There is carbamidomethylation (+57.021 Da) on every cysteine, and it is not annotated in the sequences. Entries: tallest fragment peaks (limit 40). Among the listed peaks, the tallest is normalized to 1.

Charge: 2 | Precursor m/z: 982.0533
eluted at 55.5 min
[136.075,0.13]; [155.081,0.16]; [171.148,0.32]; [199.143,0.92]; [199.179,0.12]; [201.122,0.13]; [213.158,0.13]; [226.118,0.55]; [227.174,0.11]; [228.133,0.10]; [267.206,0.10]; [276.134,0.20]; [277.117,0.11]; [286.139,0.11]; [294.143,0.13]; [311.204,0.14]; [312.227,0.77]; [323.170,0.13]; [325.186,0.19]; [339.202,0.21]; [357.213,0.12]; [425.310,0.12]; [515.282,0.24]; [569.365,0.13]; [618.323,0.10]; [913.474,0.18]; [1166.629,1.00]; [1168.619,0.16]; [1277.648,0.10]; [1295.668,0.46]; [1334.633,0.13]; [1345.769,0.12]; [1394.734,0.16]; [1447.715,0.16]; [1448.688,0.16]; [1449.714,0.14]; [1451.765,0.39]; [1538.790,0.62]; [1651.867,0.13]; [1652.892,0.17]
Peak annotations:
1166.629: y10
199.143: b2
312.227: b3
1538.790: y14
226.118: int. PQ
1295.668: y11
1451.765: y13
171.148: a2
276.134: y2-H2O
325.186: int. PQV
913.474: y8
1394.734: y12
294.143: y2
213.158: int. VL
569.365: b6
1651.867: y15
201.122: int. LS
199.179: int. LL-CO
425.310: b4
1345.769: b13
357.213: int. LSGV
286.139: int. GVE
227.174: int. LL
277.117: y2-NH3
618.323: y5
228.133: int. QV
1277.648: y11-H2O
Candidate: VVLLSGVEPRPPTPQVQF, probability 99%
Mods: none | Formula: C91H147N23O25 | Monoisotopic mass: 1962.0938 Da | Precursor mass error: -0.9 ppm | Bonds covered: 10 of 17 | Neutral mass: 1962.092 Da | Cleavage: one end was not made by the enzyme | Residues whose order the peaks leave open: P9-R10, P11-T13, P14-V16, Q17-F18

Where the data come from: Experimental condition: genotype: wild type; material: lung. The digest was prepared with trypsin. The experiment used HCD for fragmentation.